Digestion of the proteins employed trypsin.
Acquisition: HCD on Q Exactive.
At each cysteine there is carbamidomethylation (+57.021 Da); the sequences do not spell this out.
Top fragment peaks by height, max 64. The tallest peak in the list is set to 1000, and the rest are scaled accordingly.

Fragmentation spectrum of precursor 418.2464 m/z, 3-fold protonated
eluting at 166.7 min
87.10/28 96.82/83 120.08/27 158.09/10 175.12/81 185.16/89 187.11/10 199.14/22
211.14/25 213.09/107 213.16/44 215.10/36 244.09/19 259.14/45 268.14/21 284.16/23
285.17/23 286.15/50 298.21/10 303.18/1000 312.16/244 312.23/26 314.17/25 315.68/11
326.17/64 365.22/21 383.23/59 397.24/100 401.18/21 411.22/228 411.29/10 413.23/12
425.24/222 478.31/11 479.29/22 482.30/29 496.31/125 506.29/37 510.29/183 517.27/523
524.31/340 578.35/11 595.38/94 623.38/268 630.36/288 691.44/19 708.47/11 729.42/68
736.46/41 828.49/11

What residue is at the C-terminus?
Arginine, symbol R.

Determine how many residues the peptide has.
Length: 11 residues.

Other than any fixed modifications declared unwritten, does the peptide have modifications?
The answer is no.

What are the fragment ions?
  303.18 y2
  517.27 y4
  524.31 b5
  630.36 y5
  623.38 b6
  312.16 internal PDV
  411.22 internal PDVV
  425.24 b4
  510.29 internal PDVVV
  496.31 a5
  213.09 internal PD
  397.24 a4
  595.38 a6
  185.16 internal VL-28
  175.12 y1
  729.42 y6
  326.17 b3
  286.15 y2-17
  259.14 y4(2+)
  213.16 internal VL
  736.46 b7
  506.29 b5-18
  215.10 internal DV
  312.23 internal VVL
  211.14 b2
  285.17 y2-18
  199.14 internal VV
  365.22 y6(2+)
  401.18 y3-17
  244.09 internal DQ
  315.68 y5(2+)
  708.47 a7
  828.49 y7
  187.11 internal DV-28
  298.21 internal VVV
  158.09 y1-17

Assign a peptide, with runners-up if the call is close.
LPDVVVLVDQR (very strong, 99%)

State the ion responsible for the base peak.
The signal at m/z 303.18 corresponds to y2, namely the last 2 residues (QR), charge 1+.

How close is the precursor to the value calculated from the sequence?
Calc. m/z 418.2468, error -1.0 ppm.